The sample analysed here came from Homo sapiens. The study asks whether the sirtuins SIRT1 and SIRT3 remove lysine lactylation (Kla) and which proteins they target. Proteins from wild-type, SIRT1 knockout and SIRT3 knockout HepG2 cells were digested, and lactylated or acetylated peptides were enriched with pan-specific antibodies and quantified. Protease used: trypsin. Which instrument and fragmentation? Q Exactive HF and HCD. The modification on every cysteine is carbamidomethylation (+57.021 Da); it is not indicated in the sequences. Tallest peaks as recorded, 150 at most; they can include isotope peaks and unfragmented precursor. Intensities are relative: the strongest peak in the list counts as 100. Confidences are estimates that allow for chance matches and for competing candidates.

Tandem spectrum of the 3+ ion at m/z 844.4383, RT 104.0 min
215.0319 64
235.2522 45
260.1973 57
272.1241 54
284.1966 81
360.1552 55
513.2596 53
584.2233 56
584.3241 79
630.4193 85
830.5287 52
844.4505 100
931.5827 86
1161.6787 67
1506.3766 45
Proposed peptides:
* IAVYSCPFDGM(+15.99)ITETK(+72.02)GTVLIK - 0.40
Precursor neutral mass: 2530.293 Da
Fragment assignments: 260.1973: y2, 284.1966: b3, 360.1552: int(PFD), 630.4193: y6, 830.5287: y7, 931.5827: y8, 1161.6787: y10